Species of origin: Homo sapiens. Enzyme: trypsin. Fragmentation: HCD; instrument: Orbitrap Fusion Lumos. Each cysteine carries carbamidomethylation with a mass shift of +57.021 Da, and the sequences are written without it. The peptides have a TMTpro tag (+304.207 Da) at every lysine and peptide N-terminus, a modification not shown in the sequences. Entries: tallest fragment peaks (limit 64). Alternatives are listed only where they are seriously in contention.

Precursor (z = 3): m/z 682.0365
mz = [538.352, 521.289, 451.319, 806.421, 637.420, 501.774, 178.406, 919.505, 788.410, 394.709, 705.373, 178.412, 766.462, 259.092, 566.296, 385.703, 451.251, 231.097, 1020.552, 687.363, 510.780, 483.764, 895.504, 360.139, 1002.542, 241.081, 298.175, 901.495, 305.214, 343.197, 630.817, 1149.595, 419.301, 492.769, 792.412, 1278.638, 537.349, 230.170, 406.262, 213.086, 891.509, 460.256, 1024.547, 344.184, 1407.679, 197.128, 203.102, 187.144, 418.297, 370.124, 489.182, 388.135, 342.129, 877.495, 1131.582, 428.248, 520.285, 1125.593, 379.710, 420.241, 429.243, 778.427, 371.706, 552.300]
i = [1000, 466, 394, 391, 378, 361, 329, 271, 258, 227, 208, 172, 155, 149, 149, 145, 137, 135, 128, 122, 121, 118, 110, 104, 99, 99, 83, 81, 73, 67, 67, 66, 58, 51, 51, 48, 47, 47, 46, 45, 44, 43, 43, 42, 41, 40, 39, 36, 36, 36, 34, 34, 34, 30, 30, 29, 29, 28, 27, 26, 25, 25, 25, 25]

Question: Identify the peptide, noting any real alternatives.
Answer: TDPSTLTEEEVSK, probability 99%

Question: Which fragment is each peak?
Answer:
538.352  y2
521.289  b2
451.319  y1
806.421  b5
637.420  y3
919.505  b6
788.410  b5-H2O
705.373  b4
766.462  y4
259.092  internal EE
231.097  internal TE
1020.552  b7
687.363  b4-H2O
895.504  y5
360.139  internal TEE
1002.542  b7-H2O
241.081  internal EE-H2O
901.495  b6-H2O
305.214  intact tag
1149.595  b8
1278.638  b9
406.262  b1
213.086  internal DP
891.509  a6
1024.547  y6
344.184  internal LTE
1407.679  b10
203.102  internal TE-CO
370.124  internal EEE-H2O
489.182  internal TEEE
388.135  internal EEE
342.129  internal TEE-H2O
877.495  y5-H2O
1131.582  b8-H2O
1125.593  y7
778.427  a5

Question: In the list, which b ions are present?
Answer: b1, b2, b4, b5, b6, b7, b8, b9 and b10.

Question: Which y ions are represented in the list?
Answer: y1, y2, y3, y4, y5, y6 and y7.